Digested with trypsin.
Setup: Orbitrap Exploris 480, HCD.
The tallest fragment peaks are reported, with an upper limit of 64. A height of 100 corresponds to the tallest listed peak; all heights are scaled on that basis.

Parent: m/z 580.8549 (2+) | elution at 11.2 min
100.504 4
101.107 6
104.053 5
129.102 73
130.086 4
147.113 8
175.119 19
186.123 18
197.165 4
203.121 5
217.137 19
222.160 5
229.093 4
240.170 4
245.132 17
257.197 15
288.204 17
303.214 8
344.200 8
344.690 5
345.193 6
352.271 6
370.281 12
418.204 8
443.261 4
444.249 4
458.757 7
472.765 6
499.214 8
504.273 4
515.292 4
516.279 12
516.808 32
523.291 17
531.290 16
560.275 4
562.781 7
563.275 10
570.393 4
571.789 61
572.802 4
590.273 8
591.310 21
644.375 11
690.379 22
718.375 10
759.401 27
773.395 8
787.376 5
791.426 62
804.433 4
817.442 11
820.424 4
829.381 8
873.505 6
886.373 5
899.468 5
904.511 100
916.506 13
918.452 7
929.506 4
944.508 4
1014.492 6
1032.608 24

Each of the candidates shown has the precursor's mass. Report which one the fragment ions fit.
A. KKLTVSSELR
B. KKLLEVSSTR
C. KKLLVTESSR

A: KKLTVSSELR.

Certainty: confident, 99%
Labelled peaks:
  101.11 a1
  175.12 y1
  240.17 b2-NH3
  257.20 b2
  288.20 y2
  352.27 b3-H2O
  370.28 b3
  444.25 y8-NH3^2+
  504.27 y4
  516.81 y9^2+
  570.39 b5
  591.31 y5
  690.38 y6
  791.43 y7
  873.51 b8
  904.51 y8
  1032.61 y9